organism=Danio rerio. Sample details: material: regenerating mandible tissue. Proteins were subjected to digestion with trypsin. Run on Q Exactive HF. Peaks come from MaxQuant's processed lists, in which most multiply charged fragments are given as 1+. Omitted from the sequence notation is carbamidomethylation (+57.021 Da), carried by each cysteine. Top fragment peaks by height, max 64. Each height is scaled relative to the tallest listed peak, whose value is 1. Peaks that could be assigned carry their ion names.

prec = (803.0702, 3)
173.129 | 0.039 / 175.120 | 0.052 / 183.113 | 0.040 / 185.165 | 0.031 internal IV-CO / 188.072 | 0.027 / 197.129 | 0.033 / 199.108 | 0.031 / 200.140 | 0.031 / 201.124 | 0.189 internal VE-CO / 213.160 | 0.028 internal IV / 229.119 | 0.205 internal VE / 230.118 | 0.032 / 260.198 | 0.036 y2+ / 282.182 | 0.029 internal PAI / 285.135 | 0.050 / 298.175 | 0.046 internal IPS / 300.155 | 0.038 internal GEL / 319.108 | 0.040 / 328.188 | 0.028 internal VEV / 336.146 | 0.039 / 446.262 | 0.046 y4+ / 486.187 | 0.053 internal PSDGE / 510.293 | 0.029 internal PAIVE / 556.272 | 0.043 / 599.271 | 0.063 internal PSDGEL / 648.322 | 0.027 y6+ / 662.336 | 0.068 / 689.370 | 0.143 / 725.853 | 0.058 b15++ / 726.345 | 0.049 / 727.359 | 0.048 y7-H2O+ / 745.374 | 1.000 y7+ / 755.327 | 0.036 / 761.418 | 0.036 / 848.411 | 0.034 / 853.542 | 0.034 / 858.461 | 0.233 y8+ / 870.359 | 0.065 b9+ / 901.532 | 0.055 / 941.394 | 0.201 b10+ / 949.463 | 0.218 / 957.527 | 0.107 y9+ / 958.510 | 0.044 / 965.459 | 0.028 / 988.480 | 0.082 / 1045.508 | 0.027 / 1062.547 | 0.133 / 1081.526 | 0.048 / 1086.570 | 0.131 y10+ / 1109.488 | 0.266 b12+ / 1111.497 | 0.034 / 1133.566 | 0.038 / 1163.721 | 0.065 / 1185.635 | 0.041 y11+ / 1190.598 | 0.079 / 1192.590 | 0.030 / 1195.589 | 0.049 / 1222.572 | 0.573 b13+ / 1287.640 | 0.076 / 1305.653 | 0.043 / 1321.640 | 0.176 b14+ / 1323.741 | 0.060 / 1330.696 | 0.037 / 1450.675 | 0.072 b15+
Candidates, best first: {"SSGETDGHVAPAIVEVIPSDGELK": 0.90}
Theoretical neutral mass: 2406.1914 Da
Precursor error: -1.1 ppm
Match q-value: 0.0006
Protein: polynucleotide adenylyltransferase (papola, Q5SNY2)
Order taken from the database: S1-V9, P11-A12, S19-D20, G21-E22, L23-K24